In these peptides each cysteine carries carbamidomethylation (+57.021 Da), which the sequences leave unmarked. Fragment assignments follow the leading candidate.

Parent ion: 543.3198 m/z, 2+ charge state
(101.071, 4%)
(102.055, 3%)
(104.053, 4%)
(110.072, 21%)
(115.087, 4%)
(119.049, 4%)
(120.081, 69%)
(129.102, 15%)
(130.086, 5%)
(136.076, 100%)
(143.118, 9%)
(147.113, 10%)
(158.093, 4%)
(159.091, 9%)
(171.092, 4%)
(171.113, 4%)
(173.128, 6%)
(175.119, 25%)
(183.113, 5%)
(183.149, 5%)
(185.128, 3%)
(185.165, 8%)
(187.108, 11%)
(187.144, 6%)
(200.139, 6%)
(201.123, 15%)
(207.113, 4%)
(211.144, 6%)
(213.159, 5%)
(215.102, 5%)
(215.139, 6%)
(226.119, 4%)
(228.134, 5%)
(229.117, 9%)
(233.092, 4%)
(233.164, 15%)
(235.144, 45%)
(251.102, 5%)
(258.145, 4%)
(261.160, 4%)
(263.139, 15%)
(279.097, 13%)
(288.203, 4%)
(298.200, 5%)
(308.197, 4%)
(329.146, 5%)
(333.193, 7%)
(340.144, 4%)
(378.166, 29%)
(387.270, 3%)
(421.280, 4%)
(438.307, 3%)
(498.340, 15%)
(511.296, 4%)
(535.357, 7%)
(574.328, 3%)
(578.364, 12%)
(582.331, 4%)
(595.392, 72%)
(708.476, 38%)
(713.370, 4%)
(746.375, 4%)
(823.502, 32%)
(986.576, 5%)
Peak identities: 175.12 y1+ +R; 288.20 y2+ +L; 498.34 y4+ +PL; 595.39 y5+ +P; 298.20 y5++; 708.48 y6+ +L; 823.50 y7+ +D; 986.58 y8+ +Y; 263.14 b2+ +VY; 378.17 b3+ +D; 158.09 y1-NH3+; 578.36 y5-NH3+; 235.14 a2+; 183.15 int(LP-CO); 201.12 int(DL-CO); 211.14 int(LP); 229.12 int(DL); 251.10 int(YD-CO); 279.10 int(YD); 308.20 int(LPP); 421.28 int(LPPL); 136.08 Imm-Y
Suggested sequence: VYDLPPLLR (prob. 99%)
Calculated mass: 1084.6281 Da
Share of listed intensity explained: 60%
Cleavages seen: 7 of 8
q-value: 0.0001
From protein: GTP-binding protein (NCU03066, Q7SCS5)
Measured neutral mass: 1084.625 Da

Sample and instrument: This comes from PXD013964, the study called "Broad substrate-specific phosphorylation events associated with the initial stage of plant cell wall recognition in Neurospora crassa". The biological material was derived from Neurospora crassa. Recorded for this sample: strain: FGSC 2489; genotype: wild type; medium: Vogel's salts, pre-grown on 2% sucrose; treatment: glucomannodextrins; dose: 2 mM; time: 2 minute. Peptides were produced with trypsin as the protease. Instrument | Q Exactive.